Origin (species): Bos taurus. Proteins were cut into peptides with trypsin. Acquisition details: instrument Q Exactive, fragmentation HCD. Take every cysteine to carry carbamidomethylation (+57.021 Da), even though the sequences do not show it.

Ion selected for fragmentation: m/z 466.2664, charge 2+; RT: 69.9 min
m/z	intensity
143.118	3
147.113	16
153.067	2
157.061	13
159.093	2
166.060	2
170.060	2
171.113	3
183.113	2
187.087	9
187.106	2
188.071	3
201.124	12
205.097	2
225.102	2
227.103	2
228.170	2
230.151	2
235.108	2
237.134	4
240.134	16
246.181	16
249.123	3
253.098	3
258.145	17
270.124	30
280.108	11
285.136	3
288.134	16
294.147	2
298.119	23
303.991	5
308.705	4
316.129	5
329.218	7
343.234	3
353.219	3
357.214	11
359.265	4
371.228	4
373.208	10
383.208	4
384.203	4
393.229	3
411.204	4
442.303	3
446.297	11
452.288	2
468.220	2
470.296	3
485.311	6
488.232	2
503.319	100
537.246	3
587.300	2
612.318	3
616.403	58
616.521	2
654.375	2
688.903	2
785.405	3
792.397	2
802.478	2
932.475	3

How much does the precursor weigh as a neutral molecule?
The value is 930.518 Da, the product of (m/z − 1.00728) and 2.

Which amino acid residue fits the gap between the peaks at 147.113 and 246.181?
Spacing 99.068 -> valine (V), residue mass 99.068.

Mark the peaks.
- y1, 147.113
- y2, 246.181
- y3, 359.265
- y4, 446.297
- y5, 503.319
- y6, 616.403
- y6^2+, 308.705
- y7, 802.478
- b2, 316.129
- y2-H2O, 228.170
- y5-H2O, 485.311
- y7-NH3^2+, 393.229
- b2-H2O, 298.119
- b3-H2O, 411.204
- b4-H2O, 468.220
- a2, 288.134
- internal IG-CO, 143.118
- internal IG, 171.113
- internal SL-H2O, 183.113
- internal SL, 201.124
- internal IGS-H2O, 240.134
- internal IGS, 258.145
- internal GSLV, 357.214
- internal IGSL, 371.228
- immonium W, 159.093

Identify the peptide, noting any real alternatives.
EWIGSLVK
Posterior probability: 0.99
Another precursor seems to contribute: DLVHFPTVDPEK (3+), giving y3 373.208, y4 488.232, y5 587.300, b5 612.318, y7 785.405, y8 932.475